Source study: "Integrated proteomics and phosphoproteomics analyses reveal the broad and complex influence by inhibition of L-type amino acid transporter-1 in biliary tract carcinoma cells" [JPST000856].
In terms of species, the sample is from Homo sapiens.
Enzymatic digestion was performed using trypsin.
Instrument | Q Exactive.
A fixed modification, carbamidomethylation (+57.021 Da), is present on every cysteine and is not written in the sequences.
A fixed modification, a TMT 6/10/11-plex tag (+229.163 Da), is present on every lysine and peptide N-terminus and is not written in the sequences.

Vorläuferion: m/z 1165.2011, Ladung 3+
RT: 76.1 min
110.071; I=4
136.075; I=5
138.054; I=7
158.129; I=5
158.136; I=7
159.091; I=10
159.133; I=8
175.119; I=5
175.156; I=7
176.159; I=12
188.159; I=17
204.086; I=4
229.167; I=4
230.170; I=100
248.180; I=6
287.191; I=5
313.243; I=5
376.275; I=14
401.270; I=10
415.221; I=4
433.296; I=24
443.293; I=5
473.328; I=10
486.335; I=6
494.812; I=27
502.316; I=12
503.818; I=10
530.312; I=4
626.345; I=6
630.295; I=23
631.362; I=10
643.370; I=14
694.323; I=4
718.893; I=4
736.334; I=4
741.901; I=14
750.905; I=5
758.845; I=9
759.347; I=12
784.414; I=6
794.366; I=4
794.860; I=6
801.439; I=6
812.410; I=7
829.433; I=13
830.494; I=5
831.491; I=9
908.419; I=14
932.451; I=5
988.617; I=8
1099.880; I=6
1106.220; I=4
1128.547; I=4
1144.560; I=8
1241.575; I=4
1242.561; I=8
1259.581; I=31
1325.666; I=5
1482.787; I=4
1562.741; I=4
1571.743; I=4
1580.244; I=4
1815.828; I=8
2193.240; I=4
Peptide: GRAEGEWEDQEALDY(ph)FSDKES(ph)GK
Confidence in the match: about even, 50%
Lower-ranked matches: GRAEGEWEDQEALDYFS(ph)DKES(ph)GK (about even, 45%)
Neutral mass: 3492.581 Da
Peak assignments, taking the likeliest candidate:
136.075 immonium Y
159.091 immonium W
230.170 tag ion
287.191 b1
376.275 y1
415.221 b6++
433.296 y2
443.293 b2
486.335 a3
494.812 y5-H3PO4++
502.316 y3-H3PO4
626.345 b4-NH3
630.295 b9++
631.362 y4-H3PO4
643.370 b4
694.323 b10++
758.845 b11++
759.347 b11++ iso1
794.366 b12++
801.439 a6
812.410 b6-NH3
829.433 b6
908.419 b14++
988.617 y5-H3PO4
1144.560 b8
1241.575 b9-H2O
1242.561 b9-NH3
1259.581 b9
1815.828 b14